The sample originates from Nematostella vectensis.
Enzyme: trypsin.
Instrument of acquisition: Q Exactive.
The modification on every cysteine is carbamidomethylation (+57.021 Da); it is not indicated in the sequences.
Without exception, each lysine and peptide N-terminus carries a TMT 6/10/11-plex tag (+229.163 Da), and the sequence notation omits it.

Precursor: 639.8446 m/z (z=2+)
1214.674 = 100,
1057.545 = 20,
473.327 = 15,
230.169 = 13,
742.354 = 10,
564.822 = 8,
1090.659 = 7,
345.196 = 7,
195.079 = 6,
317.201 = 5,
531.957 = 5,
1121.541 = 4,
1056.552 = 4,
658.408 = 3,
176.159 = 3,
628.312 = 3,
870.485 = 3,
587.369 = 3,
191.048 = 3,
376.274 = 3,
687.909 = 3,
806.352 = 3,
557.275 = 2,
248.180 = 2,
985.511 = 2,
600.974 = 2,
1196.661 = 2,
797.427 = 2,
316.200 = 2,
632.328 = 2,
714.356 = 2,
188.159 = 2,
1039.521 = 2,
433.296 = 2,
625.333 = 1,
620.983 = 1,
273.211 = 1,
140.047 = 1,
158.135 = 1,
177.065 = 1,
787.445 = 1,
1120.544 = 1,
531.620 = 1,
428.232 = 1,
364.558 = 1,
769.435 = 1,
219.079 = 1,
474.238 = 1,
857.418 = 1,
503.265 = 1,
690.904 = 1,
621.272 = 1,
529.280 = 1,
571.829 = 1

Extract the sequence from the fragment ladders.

A precursor at m/z 639.8446 with charge 2+ means a neutral mass of 1277.675 Da.

From the C-terminus, the y series, with water plus one proton (19.018) as its origin:
y1 376.274: +357.256 = K(+229.16)
y2 473.327: +97.053 = P
y3 587.369: +114.042 = N
y4 658.408: +71.039 = A
y5 787.445: +129.037 = E
Spacing between the final y ion and MH+: 491.24 = a gap that fits D + M(+15.99), or M + M, after taking off the terminal +229.16 (order open)

Series: b; read from: N-terminus; start: a proton (1.007):
b1 345.196: +344.189 = D with the terminal +229.16
b3 621.272: +276.076 = a gap that fits E + M(+15.99) (order open)
b5 806.352: +185.080 = a gap that fits A + N, or G + Q (order open)
Spacing between the final b ion and MH+ minus water: 454.32 = a gap that fits K(+229.16) + P (order open)

Given the precursor mass, the b ion at 345.196 and the y ion at 787.445 break bonds that are 147.05 apart: M(+15.99)

The match is the peptide DM[Oxidation]EANPK. Its calculated mass is 1277.669 Da.

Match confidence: 99%
Fragment assignments:
473.327  y2+
230.169  cleaved tag
742.354  b5-CH4SO+
345.196  b1+
317.201  a1+
658.408  y4+
628.312  b4-CH4SO+
870.485  y6-CH4SO+
587.369  y3+
376.274  y1+
806.352  b5+
557.275  b3-CH4SO+
787.445  y5+
428.232  b2-CH4SO+
769.435  y5-H2O+
621.272  b3+